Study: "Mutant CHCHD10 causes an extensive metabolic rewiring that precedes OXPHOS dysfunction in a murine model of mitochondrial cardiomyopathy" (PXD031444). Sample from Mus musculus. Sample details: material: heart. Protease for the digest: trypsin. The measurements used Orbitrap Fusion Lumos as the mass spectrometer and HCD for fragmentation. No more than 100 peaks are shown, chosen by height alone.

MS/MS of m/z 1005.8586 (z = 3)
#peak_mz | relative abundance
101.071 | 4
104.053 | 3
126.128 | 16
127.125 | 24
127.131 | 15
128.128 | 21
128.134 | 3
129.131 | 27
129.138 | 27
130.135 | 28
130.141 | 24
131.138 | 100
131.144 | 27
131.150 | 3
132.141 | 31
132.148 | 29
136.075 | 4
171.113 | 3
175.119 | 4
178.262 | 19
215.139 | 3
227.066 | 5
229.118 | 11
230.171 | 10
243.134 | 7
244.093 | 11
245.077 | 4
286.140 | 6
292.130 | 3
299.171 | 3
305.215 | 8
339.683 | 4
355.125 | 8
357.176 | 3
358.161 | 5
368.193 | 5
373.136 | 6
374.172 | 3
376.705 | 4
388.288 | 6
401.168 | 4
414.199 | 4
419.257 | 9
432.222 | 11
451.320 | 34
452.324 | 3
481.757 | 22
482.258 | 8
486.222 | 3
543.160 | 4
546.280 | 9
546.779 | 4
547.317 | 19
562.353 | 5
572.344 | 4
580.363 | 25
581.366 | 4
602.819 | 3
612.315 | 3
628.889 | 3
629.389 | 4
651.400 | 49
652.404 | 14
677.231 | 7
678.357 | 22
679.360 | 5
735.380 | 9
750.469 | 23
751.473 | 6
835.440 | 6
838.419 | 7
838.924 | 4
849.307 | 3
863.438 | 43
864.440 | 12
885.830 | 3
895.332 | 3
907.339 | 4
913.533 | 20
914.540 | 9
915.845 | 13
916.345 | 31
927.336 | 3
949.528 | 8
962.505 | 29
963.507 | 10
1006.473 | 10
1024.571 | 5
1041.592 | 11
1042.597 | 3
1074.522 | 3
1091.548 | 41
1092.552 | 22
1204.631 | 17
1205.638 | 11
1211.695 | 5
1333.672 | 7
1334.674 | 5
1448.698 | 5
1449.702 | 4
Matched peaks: y1 (451.320), y2 (580.363), y3 (651.400), y4 (750.469), y5 (913.533), y6 (1041.592), y8 (1211.695), b1 (419.257), b2 (547.317), b3 (678.357), b4 (735.380), b5 (863.438), b6 (962.505), b7 (1091.548), b8 (1204.631), b9 (1333.672), b10 (1448.698), y2-H2O (562.353), y6-NH3 (1024.571), b7-NH3 (1074.522), a5 (835.440), int. GL (171.113), int. EI-CO (215.139), int. ED-H2O (227.066), int. VE (229.118), int. EI (243.134), int. DQ (244.093), int. ED (245.077), int. VEG (286.140), int. QY (292.130), int. GLQ (299.171), int. EDQ-H2O (355.125), int. QVE (357.176), int. IED (358.161), int. EDQ (373.136), int. GQVE (414.199), int. IEDQ (486.222), Q immonium (101.071), M immonium (104.053), Y immonium (136.075), intact tag (305.215), tag reporter (126.128), tag reporter (127.125), tag reporter (127.131), tag reporter (128.128), tag reporter (128.134), tag reporter (129.131), tag reporter (129.138), tag reporter (130.135), tag reporter (130.141), tag reporter (131.138), tag reporter (131.144), tag reporter (131.150), tag reporter (132.141), tag reporter (132.148), y1 isotope (452.324), y2 isotope (581.366), y3 isotope (652.404), b3 isotope (679.360), y4 isotope (751.473), b5 isotope (864.440), y5 isotope (914.540), b6 isotope (963.507), y6 isotope (1042.597), b7 isotope (1092.552), b8 isotope (1205.638), b9 isotope (1334.674), b10 isotope (1449.702)
Proposed peptide: [+304.2071]-NQMGQVEIEDQVEGLQYVAEK[+304.2071]
Assignment confidence: confident
Mods: a TMTpro tag on the N-terminus and a TMTpro tag on K21
Elemental formula: C118[13C]14H213N29[15N]4O44S
Explained intensity: 81%
Cleavages seen: 17 of 20
Source protein: Dipeptidyl peptidase 9 (Dpp9, Q8BVG4)
Species: Mus musculus
Observed mass: 3014.554 Da
Residues the ladder does not order: Q11-E13, G14-L15